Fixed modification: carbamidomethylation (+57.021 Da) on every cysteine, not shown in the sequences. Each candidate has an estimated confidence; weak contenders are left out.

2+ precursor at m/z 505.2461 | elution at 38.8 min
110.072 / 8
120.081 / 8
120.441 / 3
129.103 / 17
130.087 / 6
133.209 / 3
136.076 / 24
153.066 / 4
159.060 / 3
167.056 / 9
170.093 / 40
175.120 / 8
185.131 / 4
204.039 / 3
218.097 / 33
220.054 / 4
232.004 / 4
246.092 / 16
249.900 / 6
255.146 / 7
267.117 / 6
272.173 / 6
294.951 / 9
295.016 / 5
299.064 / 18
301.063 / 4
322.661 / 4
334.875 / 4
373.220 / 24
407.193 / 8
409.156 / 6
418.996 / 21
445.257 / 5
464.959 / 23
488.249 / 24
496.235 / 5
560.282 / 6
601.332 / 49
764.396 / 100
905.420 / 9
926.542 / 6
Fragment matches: 175.120 = y1, 272.173 = y2, 373.220 = y3, 488.249 = y4, 601.332 = y5, 764.396 = y6, 246.092 = b2, 409.156 = b3, 255.146 = y2-NH3, 218.097 = a2, 496.235 = precursor-H2O^2, 136.076 = Imm-Y
Best hit: NMYLDTPR (confidence 0.99)
Molecular formula: C43H68N12O14S
Precursor mass error: +7.7 ppm
Matched intensity: 55%
Bonds covered: 6 of 7
Observed mass: 1008.478 Da
Order taken from the database: N1-M2

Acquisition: Species: Homo sapiens. Peptide fragmentation: HCD.